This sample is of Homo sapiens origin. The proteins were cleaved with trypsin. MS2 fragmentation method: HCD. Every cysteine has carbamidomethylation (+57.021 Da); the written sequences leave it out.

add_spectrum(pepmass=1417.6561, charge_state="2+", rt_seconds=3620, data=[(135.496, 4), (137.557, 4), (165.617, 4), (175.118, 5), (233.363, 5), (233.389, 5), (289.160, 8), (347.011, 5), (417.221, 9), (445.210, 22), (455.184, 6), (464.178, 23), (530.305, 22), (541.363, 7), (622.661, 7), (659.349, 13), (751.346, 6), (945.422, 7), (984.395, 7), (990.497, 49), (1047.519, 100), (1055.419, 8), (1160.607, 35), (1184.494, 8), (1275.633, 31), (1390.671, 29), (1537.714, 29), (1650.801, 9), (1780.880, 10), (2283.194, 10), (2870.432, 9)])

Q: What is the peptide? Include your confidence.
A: EFFGSGDPFAELFDDLGPFSELQNR
Posterior probability: 99%

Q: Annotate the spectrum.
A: 175.118 -> y1 | 289.160 -> y2 | 417.221 -> y3 | 445.210 -> int PFAE | 530.305 -> y4 | 659.349 -> y5 | 984.395 -> b9 | 990.497 -> y8 | 1047.519 -> y9 | 1160.607 -> y10 | 1184.494 -> b11 | 1275.633 -> y11 | 1390.671 -> y12 | 1537.714 -> y13 | 1650.801 -> y14

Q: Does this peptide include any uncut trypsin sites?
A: Count: 0.

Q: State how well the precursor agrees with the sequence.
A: Expected m/z 1417.6508; deviation +3.7 ppm.

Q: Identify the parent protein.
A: DnaJ homolog subfamily B member 2 (DNAJB2, P25686), residues 105 to 129.